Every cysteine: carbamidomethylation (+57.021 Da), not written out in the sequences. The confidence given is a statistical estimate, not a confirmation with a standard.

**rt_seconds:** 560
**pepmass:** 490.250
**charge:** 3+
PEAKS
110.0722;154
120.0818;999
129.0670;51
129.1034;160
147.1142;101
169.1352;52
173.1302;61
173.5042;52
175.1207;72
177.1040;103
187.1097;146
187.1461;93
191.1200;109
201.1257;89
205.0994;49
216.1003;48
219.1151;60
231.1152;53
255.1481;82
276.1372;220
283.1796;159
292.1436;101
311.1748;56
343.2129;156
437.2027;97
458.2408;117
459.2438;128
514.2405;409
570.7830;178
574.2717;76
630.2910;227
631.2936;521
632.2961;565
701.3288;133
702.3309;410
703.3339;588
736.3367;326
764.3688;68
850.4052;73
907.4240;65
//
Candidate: GGTILPGHPTCGSSK
Est. probability: 0.90
Could also be: none in contention
Calculated mass: 1467.7140 Da
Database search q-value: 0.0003
Source protein: Dihydroxy-acid dehydratase, mitochondrial (ILV3, P39522)
Species: Saccharomyces cerevisiae
Cleavage: one end was not made by the enzyme
What each peak is: imm. H 110.0722; y1-H2O 129.1034; y1 147.1142; b3 216.1003; b4-H2O 311.1748; y8++ 437.2027; y10++ 514.2405; y11++ 570.7830; y7 736.3367

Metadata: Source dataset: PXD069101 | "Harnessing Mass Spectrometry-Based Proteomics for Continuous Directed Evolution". Source organism: Saccharomyces cerevisiae. Recorded for this sample: method: nano C18 LC, Orbitrap Fusion DDA, label-free. enzyme=trypsin. Tandem mass spectra were obtained by HCD.